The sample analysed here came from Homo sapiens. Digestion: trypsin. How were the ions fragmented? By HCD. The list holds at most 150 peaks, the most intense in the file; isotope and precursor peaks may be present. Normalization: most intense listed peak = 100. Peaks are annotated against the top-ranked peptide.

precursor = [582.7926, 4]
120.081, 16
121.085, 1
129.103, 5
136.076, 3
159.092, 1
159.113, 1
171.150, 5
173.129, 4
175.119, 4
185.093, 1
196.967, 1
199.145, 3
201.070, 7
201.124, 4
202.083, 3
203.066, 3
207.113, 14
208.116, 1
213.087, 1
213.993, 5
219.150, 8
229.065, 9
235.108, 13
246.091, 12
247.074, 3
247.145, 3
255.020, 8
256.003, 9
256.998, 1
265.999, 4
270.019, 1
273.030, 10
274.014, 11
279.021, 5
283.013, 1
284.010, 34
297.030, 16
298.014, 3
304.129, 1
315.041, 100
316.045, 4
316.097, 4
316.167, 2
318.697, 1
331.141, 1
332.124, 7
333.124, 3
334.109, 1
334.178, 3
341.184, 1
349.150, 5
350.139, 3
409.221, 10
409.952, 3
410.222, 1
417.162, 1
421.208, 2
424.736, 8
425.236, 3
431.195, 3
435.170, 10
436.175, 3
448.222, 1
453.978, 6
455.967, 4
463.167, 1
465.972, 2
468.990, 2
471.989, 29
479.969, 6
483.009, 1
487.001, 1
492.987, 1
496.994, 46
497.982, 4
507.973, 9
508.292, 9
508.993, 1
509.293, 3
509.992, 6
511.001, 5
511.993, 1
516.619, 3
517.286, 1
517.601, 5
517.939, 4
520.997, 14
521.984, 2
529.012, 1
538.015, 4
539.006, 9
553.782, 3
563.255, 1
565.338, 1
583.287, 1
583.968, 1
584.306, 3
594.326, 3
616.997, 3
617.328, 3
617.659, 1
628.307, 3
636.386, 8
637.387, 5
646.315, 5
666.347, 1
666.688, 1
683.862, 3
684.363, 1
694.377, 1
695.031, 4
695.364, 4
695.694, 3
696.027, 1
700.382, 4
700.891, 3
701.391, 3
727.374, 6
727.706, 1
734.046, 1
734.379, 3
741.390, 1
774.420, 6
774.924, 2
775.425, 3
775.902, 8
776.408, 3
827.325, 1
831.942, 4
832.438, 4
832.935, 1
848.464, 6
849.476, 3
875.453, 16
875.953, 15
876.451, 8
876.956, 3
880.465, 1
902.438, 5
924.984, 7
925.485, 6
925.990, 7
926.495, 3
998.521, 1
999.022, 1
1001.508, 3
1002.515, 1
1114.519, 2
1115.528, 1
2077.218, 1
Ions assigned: y1 +R at 175.12 | y3 +FS at 409.22 | y4 +V at 508.29 | y5 +K at 636.39 | y5^2 at 318.70 | y7 +PD at 848.46 | y7^2 at 424.74 | y10^2 +PLE at 594.33 | y13^2 +FGR at 774.42 | y13^3 at 516.62 | y14^2 +D at 831.94 | y15^2 +S at 875.45 | y16^2 +V at 924.98 | y16^3 at 617.00 | y17^2 +F at 998.52 | y18^3 +S at 695.03 | b2 +MN at 246.09 | y6-NH3 at 734.38 | b2-NH3 at 229.07 | b3-NH3 at 316.10 | b4-NH3 at 463.17 | b16-NH3^2 at 902.44 | internal SFV-H2O at 316.17 | internal NSF-H2O at 331.14 | internal SDF-H2O at 332.12 | internal SFV at 334.18 | internal PDK at 341.18 | internal NSF at 349.15 | internal SDF at 350.14 | internal SFVS at 421.21 | internal NSFV at 448.22 | F immonium at 120.08 | F immonium 13C at 121.09 | y3 13C at 410.22 | y7^2 13C at 425.24 | y4 13C at 509.29 | y16^3 13C at 617.33 | y16^3 13C2 at 617.66 | y5 13C at 637.39 | y18^3 13C at 695.36 | y18^3 13C2 at 695.69 | y18^3 13C3 at 696.03 | y13^2 13C at 774.92 | y13^2 13C2 at 775.43 | y14^2 13C at 832.44 | y14^2 13C2 at 832.94 | y15^2 13C at 875.95 | y15^2 13C2 at 876.45 | y15^2 13C3 at 876.96 | y16^2 13C at 925.49 | y16^2 13C2 at 925.99 | y16^2 13C3 at 926.50 | y17^2 13C at 999.02
Best hit: MNSFVSDFGRPLEPDKVFSR
Estimated confidence: almost certain
Theoretical neutral mass: 2327.1369 Da | Mass error: +1.9 ppm | Share of listed intensity explained: 30% | Bonds covered: 12 of 19 | Taxon: Homo sapiens | Measured neutral mass: 2327.141 Da | Stretches of unproven order: M1-N2, F8-R10, P11-E13, P14-D15, F18-S19